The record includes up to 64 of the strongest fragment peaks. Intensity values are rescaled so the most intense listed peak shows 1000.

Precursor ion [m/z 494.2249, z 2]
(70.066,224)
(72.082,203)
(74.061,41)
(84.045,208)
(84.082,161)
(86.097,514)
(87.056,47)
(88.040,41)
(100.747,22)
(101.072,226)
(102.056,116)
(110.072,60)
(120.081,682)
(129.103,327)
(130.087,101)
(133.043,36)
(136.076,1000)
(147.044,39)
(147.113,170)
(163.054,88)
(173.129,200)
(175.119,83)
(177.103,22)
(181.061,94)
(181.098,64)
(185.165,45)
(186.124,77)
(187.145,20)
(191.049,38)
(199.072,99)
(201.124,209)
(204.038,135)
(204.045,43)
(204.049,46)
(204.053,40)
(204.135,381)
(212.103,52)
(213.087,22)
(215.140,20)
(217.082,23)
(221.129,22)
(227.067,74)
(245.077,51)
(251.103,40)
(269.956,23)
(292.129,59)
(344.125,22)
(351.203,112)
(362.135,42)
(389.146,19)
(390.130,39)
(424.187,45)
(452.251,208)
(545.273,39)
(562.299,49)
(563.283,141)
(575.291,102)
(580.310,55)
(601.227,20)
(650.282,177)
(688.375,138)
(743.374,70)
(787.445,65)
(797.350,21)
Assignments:
147.113  y1 +K
204.135  y2 +G
351.203  y3 +F
452.251  y4 +T
580.310  y5 +Q
743.374  y6 +Y
245.077  b2 +ED
129.103  y1-H2O
130.087  y1-NH3
186.124  y2-H2O
562.299  y5-H2O
563.283  y5-NH3
227.067  b2-H2O
390.130  b3-H2O
102.056  a1
217.082  a2
292.129  internal YQ
74.061  imm T
84.045  imm E-H2O
84.082  imm K-NH3
88.040  imm D
101.072  imm Q
120.081  imm F
136.076  imm Y
Leading candidate: EDYQTFGK
Confidence in the match: firm
Modified residues: none
Calculated mass: 986.4345 Da
Error: +0.7 ppm
Explained intensity: 58%
Backbone bonds with an ion: 6 of 7
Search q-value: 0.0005
Observed mass: 986.435 Da
Order not shown by the fragments: E1-D2

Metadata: Digest: trypsin. These spectra were measured on Q Exactive.